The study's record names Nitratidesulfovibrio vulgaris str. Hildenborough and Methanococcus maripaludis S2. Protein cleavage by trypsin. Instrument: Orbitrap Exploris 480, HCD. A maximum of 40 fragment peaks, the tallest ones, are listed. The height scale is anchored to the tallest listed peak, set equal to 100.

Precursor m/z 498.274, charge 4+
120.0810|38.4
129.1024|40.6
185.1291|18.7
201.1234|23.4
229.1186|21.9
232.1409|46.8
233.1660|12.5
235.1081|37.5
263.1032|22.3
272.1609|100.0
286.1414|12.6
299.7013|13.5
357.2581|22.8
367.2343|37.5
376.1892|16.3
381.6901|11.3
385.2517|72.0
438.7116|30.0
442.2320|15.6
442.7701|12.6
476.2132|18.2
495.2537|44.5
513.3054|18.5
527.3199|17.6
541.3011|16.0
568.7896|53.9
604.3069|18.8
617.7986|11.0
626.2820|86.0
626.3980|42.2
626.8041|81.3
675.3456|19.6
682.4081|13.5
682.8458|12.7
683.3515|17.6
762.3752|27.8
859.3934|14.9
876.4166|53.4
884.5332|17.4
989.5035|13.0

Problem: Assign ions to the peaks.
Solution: 120.0810 immonium F, 232.1409 y2, 286.1414 internal DLG, 376.1892 internal IDF, 381.6901 y7++, 438.7116 y8++, 476.2132 y4, 495.2537 y9++, 527.3199 b5, 568.7896 y10++, 604.3069 y5, 675.3456 y6, 682.8458 y12++, 683.3515 y12++ 13C, 762.3752 y7, 859.3934 y8-NH3, 876.4166 y8, 989.5035 y9

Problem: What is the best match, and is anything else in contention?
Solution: IKDLGVIDFLNSAKEDGR
ID confidence: 0.99

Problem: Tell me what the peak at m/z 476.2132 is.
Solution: The peak at m/z 476.2132 comes from y4, that is, the last 4 residues (EDGR), charge 1+.

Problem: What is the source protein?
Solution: 4Fe-4S ferredoxin-type domain-containing protein (MMP0808, Q6LZ21, Methanococcus maripaludis), residues 127 to 144.

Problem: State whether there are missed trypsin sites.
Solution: 2; cleavage was missed after K2 and K14.

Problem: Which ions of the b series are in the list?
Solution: b5.